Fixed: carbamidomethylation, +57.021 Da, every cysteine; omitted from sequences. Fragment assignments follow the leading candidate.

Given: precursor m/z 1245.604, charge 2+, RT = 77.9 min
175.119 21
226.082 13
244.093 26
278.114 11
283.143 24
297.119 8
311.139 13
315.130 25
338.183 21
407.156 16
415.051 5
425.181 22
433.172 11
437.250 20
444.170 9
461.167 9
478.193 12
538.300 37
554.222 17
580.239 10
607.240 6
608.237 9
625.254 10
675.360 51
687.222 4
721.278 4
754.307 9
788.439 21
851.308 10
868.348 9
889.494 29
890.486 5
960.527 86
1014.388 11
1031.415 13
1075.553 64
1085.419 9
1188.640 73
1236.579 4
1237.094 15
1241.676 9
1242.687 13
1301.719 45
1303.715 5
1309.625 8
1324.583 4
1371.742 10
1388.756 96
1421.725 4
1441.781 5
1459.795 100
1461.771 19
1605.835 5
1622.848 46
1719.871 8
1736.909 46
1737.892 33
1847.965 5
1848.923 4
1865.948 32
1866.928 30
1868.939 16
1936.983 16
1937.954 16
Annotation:
  175.119 y(1)
  338.183 y(2)
  437.250 y(3)
  538.300 y(4)
  675.360 y(5)
  788.439 y(6)
  889.494 y(7)
  960.527 y(8)
  1075.553 y(9)
  1188.640 y(10)
  1301.719 y(11)
  1388.756 y(12)
  1459.795 y(13)
  1622.848 y(14)
  1736.909 y(15)
  1865.948 y(16)
  1936.983 y(17)
  311.139 b(2)
  425.181 b(3)
  554.222 b(4)
  625.254 b(5)
  754.307 b(6)
  868.348 b(7)
  1031.415 b(8)
  1371.742 y(12)-NH3
  1441.781 y(13)-H2O
  1605.835 y(14)-NH3
  1719.871 y(15)-NH3
  1848.923 y(16)-NH3
  608.237 b(5)-NH3
  851.308 b(7)-NH3
  1014.388 b(8)-NH3
  1085.419 b(9)-NH3
  283.143 a(2)
  1236.579 parent-H2O^2
  1237.094 parent-NH3^2
  226.082 internal NE-H2O
  244.093 internal NE
  278.114 internal YN
  297.119 internal NEA-H2O
  315.130 internal NEA
  407.156 internal YNE
  444.170 internal NEAE
  478.193 internal YNEA
Call: FYNEAENYASLLDATLHTVYR
Certainty: confident
Modifications: none
Molecular formula: C113H164N28O36
Monoisotopic mass: 2489.1863 Da
Intensity explained: 84%
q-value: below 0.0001
From protein: Ryanodine receptor (RyR, Q24498)
Location: 2662-2682
Taxon: Drosophila melanogaster
Neutral mass: 2489.193 Da
Residues the ladder does not order: F1-Y2

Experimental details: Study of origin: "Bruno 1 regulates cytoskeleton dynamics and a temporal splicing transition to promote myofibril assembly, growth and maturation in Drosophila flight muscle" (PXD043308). This sample is of Drosophila melanogaster origin. Cleaved with trypsin. Measured on Q Exactive HF (HCD).